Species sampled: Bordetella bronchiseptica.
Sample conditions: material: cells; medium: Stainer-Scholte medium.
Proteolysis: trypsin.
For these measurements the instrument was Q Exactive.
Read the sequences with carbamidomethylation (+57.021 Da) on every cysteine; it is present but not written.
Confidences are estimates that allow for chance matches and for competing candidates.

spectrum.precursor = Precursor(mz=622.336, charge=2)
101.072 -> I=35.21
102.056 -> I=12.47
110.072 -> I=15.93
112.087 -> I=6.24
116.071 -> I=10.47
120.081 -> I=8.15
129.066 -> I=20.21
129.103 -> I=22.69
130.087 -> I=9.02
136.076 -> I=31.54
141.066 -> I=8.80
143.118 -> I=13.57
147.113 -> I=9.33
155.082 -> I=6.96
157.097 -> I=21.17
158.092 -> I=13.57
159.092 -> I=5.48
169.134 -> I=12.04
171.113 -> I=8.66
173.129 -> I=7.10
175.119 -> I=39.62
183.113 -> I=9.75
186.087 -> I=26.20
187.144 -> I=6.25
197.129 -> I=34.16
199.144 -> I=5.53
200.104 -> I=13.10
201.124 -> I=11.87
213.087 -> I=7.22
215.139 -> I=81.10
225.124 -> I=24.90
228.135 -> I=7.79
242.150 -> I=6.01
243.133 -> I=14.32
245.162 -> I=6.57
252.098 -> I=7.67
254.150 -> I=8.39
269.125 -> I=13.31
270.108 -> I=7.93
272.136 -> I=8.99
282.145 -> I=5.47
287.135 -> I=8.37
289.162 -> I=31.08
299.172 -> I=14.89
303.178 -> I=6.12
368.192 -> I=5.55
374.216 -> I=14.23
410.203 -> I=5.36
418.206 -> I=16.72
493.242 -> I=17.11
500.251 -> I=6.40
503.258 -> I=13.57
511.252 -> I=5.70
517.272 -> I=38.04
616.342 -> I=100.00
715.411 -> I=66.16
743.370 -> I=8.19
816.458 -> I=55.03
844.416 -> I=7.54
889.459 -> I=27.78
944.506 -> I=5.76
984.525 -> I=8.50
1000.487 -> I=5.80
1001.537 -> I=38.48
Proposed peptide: ELGQTVVVENR
Match probability: 0.99
Modified residues: none | Molecular formula: C52H90N16O19 | Intensity explained: 65% | Bonds covered: 9 of 10 | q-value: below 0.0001 | Protein match: Tripartite tricarboxylate transporter family receptor (L490_1740, A0ABR4RDL2) | Residues: 62-72 | Observed mass: 1242.657 Da | Order taken from the database: E1-L2
Ions assigned: 175.119 (y1); 289.162 (y2); 418.206 (y3); 517.272 (y4); 616.342 (y5); 715.411 (y6); 816.458 (y7); 944.506 (y8); 1001.537 (y9); 243.133 (b2); 158.092 (y1-NH3); 272.136 (y2-NH3); 500.251 (y4-NH3); 225.124 (b2-H2O); 282.145 (b3-H2O); 410.203 (b4-H2O); 511.252 (b5-H2O); 102.056 (a1); 215.139 (a2); 143.118 (internal LG-CO); 171.113 (internal LG); 173.129 (internal TV-CO); 183.113 (internal TV-H2O); 186.087 (internal GQ); 199.144 (internal VV); 201.124 (internal TV); 269.125 (internal GQT-H2O); 287.135 (internal GQT); 299.172 (internal LGQ); 101.072 (Q immonium); 112.087 (R-NH3 immonium)